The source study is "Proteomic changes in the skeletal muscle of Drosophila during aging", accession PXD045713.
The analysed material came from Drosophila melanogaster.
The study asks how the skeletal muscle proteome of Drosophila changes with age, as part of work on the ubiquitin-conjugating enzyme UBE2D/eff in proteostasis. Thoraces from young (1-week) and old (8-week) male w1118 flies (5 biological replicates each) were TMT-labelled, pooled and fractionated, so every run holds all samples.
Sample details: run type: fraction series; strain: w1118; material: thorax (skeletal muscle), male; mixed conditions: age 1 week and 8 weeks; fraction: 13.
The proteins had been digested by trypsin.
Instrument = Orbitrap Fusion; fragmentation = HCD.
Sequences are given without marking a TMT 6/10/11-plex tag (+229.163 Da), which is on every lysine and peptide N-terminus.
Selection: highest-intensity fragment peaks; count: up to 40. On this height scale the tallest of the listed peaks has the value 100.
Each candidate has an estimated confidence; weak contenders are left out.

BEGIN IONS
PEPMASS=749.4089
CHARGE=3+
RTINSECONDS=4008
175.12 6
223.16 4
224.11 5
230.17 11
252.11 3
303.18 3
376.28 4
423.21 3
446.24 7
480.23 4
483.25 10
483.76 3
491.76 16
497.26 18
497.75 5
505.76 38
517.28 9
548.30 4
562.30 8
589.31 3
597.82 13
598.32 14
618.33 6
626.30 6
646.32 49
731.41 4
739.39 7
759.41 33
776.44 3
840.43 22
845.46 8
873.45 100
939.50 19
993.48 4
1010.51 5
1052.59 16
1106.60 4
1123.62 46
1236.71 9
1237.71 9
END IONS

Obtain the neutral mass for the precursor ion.
Computed: 2245.205 Da. Method: (m/z − 1.00728) × 3.

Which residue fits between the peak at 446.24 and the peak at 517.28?
Between the peaks lies a gap of 71.04, matching alanine (A), for which the residue mass is 71.04.

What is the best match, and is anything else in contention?
SEAEINHIALVTLEGHQR, firm, 99%

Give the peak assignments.
175.12 = y1, 224.11 = internal NH-CO, 230.17 = intact tag, 252.11 = internal NH, 303.18 = y2, 423.21 = y3-NH3, 446.24 = b2, 480.23 = y4-NH3, 497.26 = y4, 505.76 = b7 2+, 517.28 = b3, 562.30 = b8 2+, 589.31 = b9-NH3 2+, 597.82 = b9 2+, 598.32 = b9 2+ M+1, 618.33 = a4, 626.30 = y5, 646.32 = b4, 731.41 = a5, 739.39 = y6, 759.41 = b5, 840.43 = y7, 845.46 = a6, 873.45 = b6, 939.50 = y8, 993.48 = b7-NH3, 1010.51 = b7, 1052.59 = y9, 1106.60 = y10-NH3, 1123.62 = y10, 1236.71 = y11, 1237.71 = y11 M+1

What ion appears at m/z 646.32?
That peak, m/z 646.32, is b4: the first 4 residues (SEAE), charge 1+.

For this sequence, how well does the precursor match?
The m/z calculates to 749.4079, so the error is +1.4 ppm.

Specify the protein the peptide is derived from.
Flotillin-1 (Flo1, O61491), residues 95 to 112.

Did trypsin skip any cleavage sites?
There are none.